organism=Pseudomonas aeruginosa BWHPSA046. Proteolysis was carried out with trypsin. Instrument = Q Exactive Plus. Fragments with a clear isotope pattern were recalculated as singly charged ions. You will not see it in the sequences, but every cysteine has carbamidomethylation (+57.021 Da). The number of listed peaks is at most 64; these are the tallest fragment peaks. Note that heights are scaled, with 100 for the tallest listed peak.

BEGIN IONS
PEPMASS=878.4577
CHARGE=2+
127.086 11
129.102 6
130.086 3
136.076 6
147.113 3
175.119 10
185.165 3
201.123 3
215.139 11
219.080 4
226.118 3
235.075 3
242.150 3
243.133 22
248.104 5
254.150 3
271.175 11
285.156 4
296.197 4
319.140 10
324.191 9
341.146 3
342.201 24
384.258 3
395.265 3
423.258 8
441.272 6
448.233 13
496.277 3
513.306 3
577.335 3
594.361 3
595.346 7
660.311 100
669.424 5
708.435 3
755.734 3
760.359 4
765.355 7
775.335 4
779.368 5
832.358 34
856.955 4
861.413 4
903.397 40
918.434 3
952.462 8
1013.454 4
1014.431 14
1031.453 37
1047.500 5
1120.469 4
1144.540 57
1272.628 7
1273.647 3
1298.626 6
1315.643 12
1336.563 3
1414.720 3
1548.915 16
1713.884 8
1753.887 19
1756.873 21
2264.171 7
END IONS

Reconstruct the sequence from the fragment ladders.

Precursor: m/z 878.4577; charge: 2+; neutral mass: 1754.901 Da.

y series, read from the C-terminus, beginning at water plus a proton (19.018):
y1 175.119: +156.101 = R
y3 448.233: +273.114 = a gap (could be C(+57.02) + L/I, or S + W, in either order)
y5 660.311: +212.078 = a gap (could be D + P, in either order)
y6 775.335: +115.024 = D
y7 832.358: +57.023 = G
y8 903.397: +71.039 = A
y9 1031.453: +128.056 = Q
y10 1144.540: +113.087 = L/I
y11 1315.643: +171.103 = K(+43.01)
y12 1414.720: +99.077 = V
Delta (MH+ - last y): 341.19 = unidentified residues

The b series goes from the N-terminus, and its starting value is a proton (1.007):
b2 243.133: +242.126 = a gap (could be E + L/I, or K + N, in either order)
b3 342.201: +99.068 = V
b4 441.272: +99.071 = V

So far the sequence reads (242.126 Da)VVK[Carbamyl]LQAGD(212.078 Da)(273.114 Da)R, with masses in place of the unread parts. Mass does not tell L from I, so L stands for either.

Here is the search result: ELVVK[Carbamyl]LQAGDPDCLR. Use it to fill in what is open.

242.126 = EL (calculated 242.127)
212.078 = PD (calculated 212.080)
273.114 = C[Carbamidomethyl]L (calculated 273.115)
The whole peptide comes to 1754.899 Da, against 1754.901 measured.

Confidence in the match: probable, 90%
Peak annotations: y1 at 175.119 | a2 at 215.139 | int. LQ at 242.150 | b2 at 243.133 | y2-NH3 at 271.175 | b3-H2O at 324.191 | int. AGDP at 341.146 | b3 at 342.201 | int. VK[Carbamyl]L at 384.258 | b4-H2O at 423.258 | b4 at 441.272 | y3 at 448.233 | b5-H2O at 594.361 | b5-NH3 at 595.346 | y5 at 660.311 | b6-NH3 at 708.435 | y6 at 775.335 | y7 at 832.358 | y8 at 903.397 | y9-H2O at 1013.454 | y9-NH3 at 1014.431 | y9 at 1031.453 | y10 at 1144.540 | y11-NH3 at 1298.626 | y11 at 1315.643 | y12 at 1414.720